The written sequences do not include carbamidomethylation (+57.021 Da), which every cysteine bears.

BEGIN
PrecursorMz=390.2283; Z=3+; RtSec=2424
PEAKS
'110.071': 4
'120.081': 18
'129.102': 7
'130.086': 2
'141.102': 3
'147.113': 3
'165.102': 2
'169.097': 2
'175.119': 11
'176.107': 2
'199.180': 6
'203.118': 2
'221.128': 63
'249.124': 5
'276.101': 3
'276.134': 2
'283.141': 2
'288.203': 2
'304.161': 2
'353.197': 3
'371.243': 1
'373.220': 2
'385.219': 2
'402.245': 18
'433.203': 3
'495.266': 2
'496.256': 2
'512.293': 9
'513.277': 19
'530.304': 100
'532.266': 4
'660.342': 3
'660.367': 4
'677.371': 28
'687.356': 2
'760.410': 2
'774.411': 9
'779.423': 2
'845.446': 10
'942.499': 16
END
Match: LLPANKVEER
Estimated confidence: 99%
PTMs: none; Formula: C51H89N15O16; Theoretical neutral mass: 1167.6612 Da; Precursor error: +1.6 ppm; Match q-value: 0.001; Neutral mass: 1167.663 Da
Annotation: 175.119 is y1; 304.161 is y2; 433.203 is y3; 532.266 is y4; 660.367 is y5; 774.411 is y6; 845.446 is y7; 942.499 is y8; 199.180 is a2

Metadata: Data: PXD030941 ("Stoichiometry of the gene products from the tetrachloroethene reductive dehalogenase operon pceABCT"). Proteolysis was carried out with trypsin. Instrument: Orbitrap Exploris 480.